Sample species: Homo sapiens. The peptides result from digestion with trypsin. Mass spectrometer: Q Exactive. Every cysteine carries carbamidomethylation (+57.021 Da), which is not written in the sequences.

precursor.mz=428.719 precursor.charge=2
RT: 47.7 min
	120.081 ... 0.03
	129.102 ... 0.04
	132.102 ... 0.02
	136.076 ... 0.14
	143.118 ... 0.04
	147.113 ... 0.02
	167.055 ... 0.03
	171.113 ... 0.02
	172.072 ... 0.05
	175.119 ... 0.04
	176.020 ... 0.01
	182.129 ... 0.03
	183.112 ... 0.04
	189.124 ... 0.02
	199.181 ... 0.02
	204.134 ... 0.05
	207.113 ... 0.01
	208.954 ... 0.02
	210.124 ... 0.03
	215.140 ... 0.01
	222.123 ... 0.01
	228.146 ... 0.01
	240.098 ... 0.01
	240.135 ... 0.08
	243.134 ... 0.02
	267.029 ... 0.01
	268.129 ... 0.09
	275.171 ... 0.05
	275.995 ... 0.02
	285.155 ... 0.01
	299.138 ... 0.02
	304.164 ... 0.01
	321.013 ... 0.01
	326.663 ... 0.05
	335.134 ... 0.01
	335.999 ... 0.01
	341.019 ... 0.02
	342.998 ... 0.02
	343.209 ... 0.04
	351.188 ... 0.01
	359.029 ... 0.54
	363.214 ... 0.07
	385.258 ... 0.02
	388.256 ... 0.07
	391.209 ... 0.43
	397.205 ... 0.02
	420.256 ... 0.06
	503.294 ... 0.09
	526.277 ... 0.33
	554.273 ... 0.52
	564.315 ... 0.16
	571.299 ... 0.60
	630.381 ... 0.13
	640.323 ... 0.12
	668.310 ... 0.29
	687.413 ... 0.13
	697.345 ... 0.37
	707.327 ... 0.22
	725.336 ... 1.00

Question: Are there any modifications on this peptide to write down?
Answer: No.

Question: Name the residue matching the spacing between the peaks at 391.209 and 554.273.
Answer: The match is tyrosine (Y): gap 163.064, residue mass 163.063.

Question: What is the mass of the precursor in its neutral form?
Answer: 855.423 Da; that is (m/z − 1.00728) times 2.

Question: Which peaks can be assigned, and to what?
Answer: {"y1 +I": 132.102, "y2 +G": 189.124, "b2 +RA": 228.146, "b3 +Y": 391.209, "b4 +Y": 554.273, "b5 +N": 668.310, "b6 +G": 725.336, "y2-H2O": 171.113, "y3-H2O": 285.155, "b6-H2O": 707.327, "a3": 363.214, "a4": 526.277, "a5": 640.323, "a6": 697.345, "internal-NG": 172.072, "internal-YNG": 335.134, "immonium Y": 136.076}

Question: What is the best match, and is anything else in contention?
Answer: RAYYNGI
Probability: 90%

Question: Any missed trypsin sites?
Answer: Missed after R1; count 1.